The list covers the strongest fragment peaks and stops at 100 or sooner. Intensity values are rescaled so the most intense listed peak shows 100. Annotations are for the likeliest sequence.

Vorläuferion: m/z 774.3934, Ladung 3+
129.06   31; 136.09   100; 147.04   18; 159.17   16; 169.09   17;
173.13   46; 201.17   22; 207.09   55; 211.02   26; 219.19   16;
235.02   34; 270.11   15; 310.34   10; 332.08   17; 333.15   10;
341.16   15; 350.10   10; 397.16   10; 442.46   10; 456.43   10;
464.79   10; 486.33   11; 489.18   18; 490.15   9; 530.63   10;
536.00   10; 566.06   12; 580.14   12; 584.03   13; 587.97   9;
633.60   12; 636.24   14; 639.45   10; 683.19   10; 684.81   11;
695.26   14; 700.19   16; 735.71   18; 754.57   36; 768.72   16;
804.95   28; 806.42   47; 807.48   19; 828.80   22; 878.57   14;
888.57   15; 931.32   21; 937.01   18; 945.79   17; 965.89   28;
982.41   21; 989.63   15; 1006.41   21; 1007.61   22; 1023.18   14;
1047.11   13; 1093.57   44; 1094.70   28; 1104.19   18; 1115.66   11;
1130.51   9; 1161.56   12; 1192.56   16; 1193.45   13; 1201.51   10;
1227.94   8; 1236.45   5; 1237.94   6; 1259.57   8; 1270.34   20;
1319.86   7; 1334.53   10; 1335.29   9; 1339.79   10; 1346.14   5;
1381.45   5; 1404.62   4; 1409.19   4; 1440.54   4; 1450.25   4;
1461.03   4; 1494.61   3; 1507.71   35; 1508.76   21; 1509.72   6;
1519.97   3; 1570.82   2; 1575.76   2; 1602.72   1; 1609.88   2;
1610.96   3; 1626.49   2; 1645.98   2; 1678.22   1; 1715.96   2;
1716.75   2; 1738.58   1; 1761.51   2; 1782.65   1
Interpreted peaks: [(147.04, "y(1)"), (636.24, "y(5)"), (806.42, "y(7)"), (1006.41, "y(9)"), (1093.57, "y(10)"), (1192.56, "y(11)"), (1339.79, "y(12)"), (1507.71, "y(14)"), (754.57, "y(14)(2+)"), (804.95, "y(15)(2+)"), (878.57, "y(16)(2+)"), (235.02, "b(2)"), (350.10, "b(3)"), (566.06, "b(5)"), (982.41, "b(9)"), (129.06, "y(1)-H2O"), (587.97, "y(11)-H2O(2+)"), (332.08, "b(3)-H2O"), (695.26, "b(6)-H2O"), (207.09, "a(2)"), (768.72, "parent-H2O(3+)"), (136.09, "imm. Y"), (807.48, "y(7) isotope"), (1094.70, "y(10) isotope"), (1193.45, "y(11) isotope"), (1508.76, "y(14) isotope")]
Sequence: YADDTFTPAFVSTVGIDFKVK [confident]
PTMs: none
Elemental formula: C109H161N23O33
Theoretical neutral mass: 2320.1627 Da
Precursor mass error: -1.9 ppm
Bond coverage: 12 of 20
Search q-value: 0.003
From protein: Ras-related protein Rab-3B (Rab3b, Q9CZT8)
Organism: Mus musculus

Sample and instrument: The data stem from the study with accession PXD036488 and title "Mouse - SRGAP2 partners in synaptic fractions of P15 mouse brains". Organism: Mus musculus. Sample details: strain: Swiss; material: brain synaptic membrane fraction; time: postnatal day 15; extract: co-immunoprecipitation, on-bead tryptic digest. Digestion of the proteins employed trypsin. Acquisition: HCD on Orbitrap Fusion. Fragments were measured at unit resolution, so match them within 0.5 m/z.